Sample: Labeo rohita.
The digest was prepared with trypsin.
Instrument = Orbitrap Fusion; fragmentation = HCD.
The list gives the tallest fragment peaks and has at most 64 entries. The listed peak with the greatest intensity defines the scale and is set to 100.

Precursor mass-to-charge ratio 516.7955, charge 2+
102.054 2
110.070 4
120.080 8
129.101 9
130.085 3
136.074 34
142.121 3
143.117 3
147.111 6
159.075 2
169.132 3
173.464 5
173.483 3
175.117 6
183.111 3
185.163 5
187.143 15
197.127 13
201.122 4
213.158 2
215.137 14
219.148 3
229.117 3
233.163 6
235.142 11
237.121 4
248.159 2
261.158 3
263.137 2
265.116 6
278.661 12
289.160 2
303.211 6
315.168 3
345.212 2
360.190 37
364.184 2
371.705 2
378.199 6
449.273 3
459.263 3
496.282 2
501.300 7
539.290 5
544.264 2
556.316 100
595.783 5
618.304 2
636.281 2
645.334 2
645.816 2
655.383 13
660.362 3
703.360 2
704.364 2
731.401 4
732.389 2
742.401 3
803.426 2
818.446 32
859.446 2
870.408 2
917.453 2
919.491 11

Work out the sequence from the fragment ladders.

The precursor sits at m/z 516.7955 with charge 2+, so the neutral mass is 1031.576 Da.

y series from the C-terminal end, starting value H2O + H+ (19.018):
y1 175.117: +156.099 = R
y(n) 289.160: +114.043 = maybe N, or G + G
y(n) 459.263: +170.103 = maybe A + V, or G + L/I; order not shown
y(n) 556.316: +97.053 = P
y(n) 655.383: +99.067 = V
y(n) 818.446: +163.063 = Y
y(n) 919.491: +101.045 = T
The gap from the last y ion to the whole peptide (MH+) is 113.09, which corresponds to L/I

b ladder, starting at 1.007 for a proton, read from the N-terminus:
b2 215.137: +214.130 = maybe L/I + T; order not shown
b3 378.199: +163.062 = Y

Combined: LTYVP(170.103 Da)(114.043 Da)R. These steps give only the mass of each gap. L is written for L/I.

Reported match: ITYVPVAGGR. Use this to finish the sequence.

170.103 = VA (calculated 170.106)
114.043 = GG (calculated 114.043)
The whole peptide comes to 1031.576 Da, against 1031.576 measured.

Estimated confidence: very strong
Assignments:
556.316	y6+
360.190	b3-H2O+
136.074	immonium Y
818.446	y8+
187.143	a2+
215.137	b2+
197.127	b2-H2O+
655.383	y7+
278.661	y6++
235.142	YV-CO internal
919.491	y9+
265.116	TY internal
175.117	y1+
378.199	b3+
539.290	y6-NH3+
237.121	TY-CO internal
459.263	y5+
263.137	YV internal
289.160	y3+
364.184	TYV internal